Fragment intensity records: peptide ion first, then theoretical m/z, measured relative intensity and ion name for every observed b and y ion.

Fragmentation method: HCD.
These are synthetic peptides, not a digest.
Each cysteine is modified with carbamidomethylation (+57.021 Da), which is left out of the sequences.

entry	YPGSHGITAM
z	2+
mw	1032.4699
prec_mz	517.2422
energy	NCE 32
# m/z|Relative|annotation
150.06|1.000|y_1
221.10|0.400|y_2
261.12|0.050|b_2
300.13|0.060|b_6^2+
322.14|0.080|y_3
356.67|0.070|b_7^2+
407.20|0.140|b_8^2+
435.71|0.310|y_9^2+
442.72|0.040|b_9^2+
542.24|0.070|b_5
599.26|0.190|b_6
629.31|0.050|y_6
712.34|0.270|b_7
773.36|0.160|y_8
813.39|0.180|b_8
870.41|0.330|y_9
884.43|0.240|b_9
//

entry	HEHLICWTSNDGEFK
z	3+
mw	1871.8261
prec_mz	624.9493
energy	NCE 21
# m/z|Relative|annotation
147.11|0.051|y_1
259.13|0.051|b_4^2+
267.11|0.026|b_2
294.18|0.167|y_2
315.67|0.321|b_5^2+
395.69|1.000|b_6^2+
398.68|0.051|y_7^2+
404.17|0.077|b_3
449.20|0.179|y_8^2+
480.25|0.103|y_4
488.73|0.641|b_7^2+
517.25|0.333|b_4
539.25|0.705|b_8^2+
542.24|0.179|y_9^2+
582.77|0.103|b_9^2+
595.27|0.103|y_5
622.26|0.949|y_10^2+
630.34|0.564|b_5
639.79|0.038|b_10^2+
678.80|0.115|y_11^2+
697.30|0.141|b_11^2+
709.32|0.231|y_6
725.81|0.026|b_12^2+
735.34|0.026|y_12^2+
790.37|0.654|b_6
796.35|0.897|y_7
863.87|0.103|b_14^2+
868.39|0.026|y_14^2+
897.39|0.820|y_8
976.45|0.141|b_7
1077.49|0.026|b_8
1083.47|0.449|y_9
1243.50|0.295|y_10
//

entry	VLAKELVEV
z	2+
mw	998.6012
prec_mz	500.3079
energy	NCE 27
# m/z|Relative|annotation
118.09|0.544|y_1
213.16|0.489|b_2
247.13|0.222|y_2
284.20|0.056|b_3
327.71|0.022|b_6^2+
346.20|0.044|y_3
377.25|0.056|b_7^2+
412.29|0.044|b_4
441.77|0.111|b_8^2+
450.77|0.022|y_8^2+
459.28|0.011|y_4
541.33|0.344|b_5
588.32|0.011|y_5
654.42|0.544|b_6
716.42|0.089|y_6
753.49|0.933|b_7
787.46|1.000|y_7
882.53|0.656|b_8
900.54|0.211|y_8
//

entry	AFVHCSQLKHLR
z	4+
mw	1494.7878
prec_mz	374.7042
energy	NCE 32
# m/z|Relative|annotation
175.12|0.380|y_1
213.13|0.260|y_3^2+
219.11|0.060|b_2
277.18|0.040|y_4^2+
288.20|0.310|y_2
333.72|0.040|y_5^2+
393.55|1.000|y_9^3+
397.75|0.020|y_6^2+
425.26|0.940|y_3
426.57|0.110|y_10^3+
441.27|0.150|y_7^2+
475.59|0.030|y_11^3+
521.28|0.580|y_8^2+
553.36|0.440|y_4
589.81|0.490|y_9^2+
639.35|0.030|y_10^2+
666.44|0.200|y_5
794.50|0.080|y_6
881.53|0.220|y_7
1041.56|0.200|y_8
//

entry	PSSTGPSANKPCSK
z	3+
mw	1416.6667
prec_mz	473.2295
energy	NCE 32
# m/z|Relative|annotation
147.11|0.090|y_1
185.09|0.310|b_2
234.14|0.140|y_2
246.12|0.020|y_4^2+
272.12|0.030|b_3
310.17|0.030|y_5^2+
367.19|0.030|y_6^2+
373.17|0.030|b_4
394.18|0.220|y_3
402.71|0.040|y_7^2+
430.19|0.150|b_5
446.22|0.050|y_8^2+
491.23|1.000|y_4
494.75|0.490|y_9^2+
523.26|0.620|y_10^2+
573.78|0.340|y_11^2+
614.28|0.030|b_7
617.30|0.440|y_12^2+
619.32|0.150|y_5
660.81|0.680|y_13^2+
685.32|0.030|b_8
733.37|0.250|y_6
799.36|0.020|b_9
804.40|0.180|y_7
891.44|0.200|y_8
988.49|0.220|y_9
1045.51|0.160|y_10
1146.56|0.020|y_11
//

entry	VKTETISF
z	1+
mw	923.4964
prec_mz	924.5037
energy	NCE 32
# m/z|Relative|annotation
228.17|0.562|b_2
253.12|0.312|y_2
329.22|0.312|b_3
458.26|0.427|b_4
559.31|0.656|b_5
672.39|1.000|b_6
759.42|0.406|b_7
825.44|0.177|y_7
//

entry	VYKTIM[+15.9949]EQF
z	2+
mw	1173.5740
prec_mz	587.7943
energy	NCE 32
# m/z|Relative|annotation
166.09|1.000|y_1
263.14|0.460|b_2
294.14|0.240|y_2
376.70|0.120|b_6^2+
391.23|0.140|b_3
423.19|0.050|y_3
441.23|0.120|b_7^2+
492.28|0.310|b_4
570.22|0.170|y_4
605.37|0.170|b_5
752.40|0.330|b_6
881.44|0.250|b_7
912.45|0.650|y_7
1009.50|0.110|b_8
1075.51|0.280|y_8
//